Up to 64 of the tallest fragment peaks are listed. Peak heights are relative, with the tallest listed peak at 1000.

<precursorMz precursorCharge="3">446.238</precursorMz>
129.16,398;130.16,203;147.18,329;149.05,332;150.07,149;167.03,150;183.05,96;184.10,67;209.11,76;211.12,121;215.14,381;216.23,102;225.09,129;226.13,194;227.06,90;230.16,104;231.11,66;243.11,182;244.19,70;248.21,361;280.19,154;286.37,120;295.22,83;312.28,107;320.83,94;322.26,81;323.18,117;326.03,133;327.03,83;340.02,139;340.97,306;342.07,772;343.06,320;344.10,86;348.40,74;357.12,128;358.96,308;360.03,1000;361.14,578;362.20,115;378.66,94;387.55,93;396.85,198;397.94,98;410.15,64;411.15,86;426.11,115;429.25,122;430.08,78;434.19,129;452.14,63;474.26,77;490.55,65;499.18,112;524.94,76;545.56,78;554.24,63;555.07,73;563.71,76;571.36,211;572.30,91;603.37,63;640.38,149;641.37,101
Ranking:
1. LENNKS(+79.97)PILTK (confidence 99%)
PTMs: phosphorylation on S6
Formula: C55H98N15O21P
Protein's organism: Saccharomyces cerevisiae
Measured neutral mass: 1335.692 Da
Stretches of unproven order: L1-E2, N4-S6
What each peak is: [(147.18, "y1"), (248.21, "y2"), (474.26, "y4"), (571.36, "y5"), (286.37, "y5++"), (243.11, "b2"), (357.12, "b3"), (545.56, "b9++"), (129.16, "y1-H2O"), (230.16, "y2-H2O"), (640.38, "y6-H3PO4"), (603.37, "y10-H2O++"), (225.09, "b2-H2O"), (215.14, "a2"), (572.30, "y5 iso1")]

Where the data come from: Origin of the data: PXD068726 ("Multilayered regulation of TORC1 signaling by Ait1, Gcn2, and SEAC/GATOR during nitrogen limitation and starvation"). The sample comes from Saccharomyces cerevisiae. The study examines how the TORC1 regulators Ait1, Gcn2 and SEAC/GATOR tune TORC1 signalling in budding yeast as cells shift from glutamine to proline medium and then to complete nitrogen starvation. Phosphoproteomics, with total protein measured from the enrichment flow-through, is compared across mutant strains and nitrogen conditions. The digest was prepared with trypsin. Measured on Orbitrap Fusion Lumos. Fragment m/z values are accurate only to about 0.5.